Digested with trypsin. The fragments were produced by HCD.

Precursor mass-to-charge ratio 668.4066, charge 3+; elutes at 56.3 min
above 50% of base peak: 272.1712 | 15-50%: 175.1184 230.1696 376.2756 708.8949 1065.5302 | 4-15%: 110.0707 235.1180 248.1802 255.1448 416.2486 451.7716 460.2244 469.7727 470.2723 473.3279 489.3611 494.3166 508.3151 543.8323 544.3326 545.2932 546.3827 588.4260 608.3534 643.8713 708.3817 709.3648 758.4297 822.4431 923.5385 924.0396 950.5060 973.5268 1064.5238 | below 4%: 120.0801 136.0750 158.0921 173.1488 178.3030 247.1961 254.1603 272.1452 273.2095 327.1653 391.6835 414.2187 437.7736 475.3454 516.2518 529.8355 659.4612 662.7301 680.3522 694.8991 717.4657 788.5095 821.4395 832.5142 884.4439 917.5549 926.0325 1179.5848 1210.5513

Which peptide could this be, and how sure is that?
(tmt)-GK(tmt)EELAEAEVIK(tmt)
Confidence: 99%

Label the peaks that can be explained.
230.1696 = intact tag, 376.2756 = y1, 451.7716 = b4++, 489.3611 = y2, 508.3151 = b5++, 543.8323 = b6++, 544.3326 = b6++ isotope, 588.4260 = y3, 608.3534 = b7++, 643.8713 = b8++, 662.7301 = precursor-NH3+++, 717.4657 = y4, 788.5095 = y5, 917.5549 = y6

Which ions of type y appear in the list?
y1, y2, y3, y4, y5 and y6.

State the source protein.
Integrator complex subunit 13 (IntS13, Q8QZV7, Mus musculus), residues 610 to 621.